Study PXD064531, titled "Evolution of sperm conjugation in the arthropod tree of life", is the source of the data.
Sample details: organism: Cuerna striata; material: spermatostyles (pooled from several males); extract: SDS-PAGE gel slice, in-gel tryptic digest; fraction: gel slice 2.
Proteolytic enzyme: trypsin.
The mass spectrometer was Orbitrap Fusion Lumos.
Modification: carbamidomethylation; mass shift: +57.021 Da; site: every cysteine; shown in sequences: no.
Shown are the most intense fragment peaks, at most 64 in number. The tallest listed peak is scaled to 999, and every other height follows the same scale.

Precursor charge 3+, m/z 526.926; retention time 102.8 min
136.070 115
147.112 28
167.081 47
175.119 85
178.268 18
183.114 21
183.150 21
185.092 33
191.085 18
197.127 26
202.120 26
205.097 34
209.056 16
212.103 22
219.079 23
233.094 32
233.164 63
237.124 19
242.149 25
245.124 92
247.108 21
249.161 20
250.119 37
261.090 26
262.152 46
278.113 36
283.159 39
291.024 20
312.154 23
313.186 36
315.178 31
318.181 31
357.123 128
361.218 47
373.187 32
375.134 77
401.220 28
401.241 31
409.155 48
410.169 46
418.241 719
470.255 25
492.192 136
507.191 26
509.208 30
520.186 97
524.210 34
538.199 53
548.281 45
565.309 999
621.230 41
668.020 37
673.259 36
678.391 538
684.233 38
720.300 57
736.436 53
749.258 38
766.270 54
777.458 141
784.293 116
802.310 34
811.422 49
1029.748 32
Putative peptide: EMNYYTVLFGVSR
How sure: 0.99
Modifications: none
Chemical formula: C72H107N17O21S
Backbone bonds with an ion: 10 of 12
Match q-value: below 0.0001
Measured neutral mass: 1577.756 Da
Fragment matches: 565.309 = y5, 418.241 = y4, 678.391 = y6, 777.458 = y7, 357.123 = b3-H2O, 784.293 = b6-H2O, 520.186 = b4-H2O, 245.124 = y2-NH3, 175.119 = y1, 375.134 = b3, 538.199 = b4, 409.155 = internal-MNY, 361.218 = y3, 262.152 = y2, 548.281 = y5-NH3, 283.159 = y5++, 684.233 = b5-NH3, 250.119 = internal-NY-CO, 278.113 = internal-NY, 802.310 = b6, 205.097 = internal-FG, 233.094 = a2, 318.181 = internal-LFG, 401.220 = y4-NH3, 261.090 = b2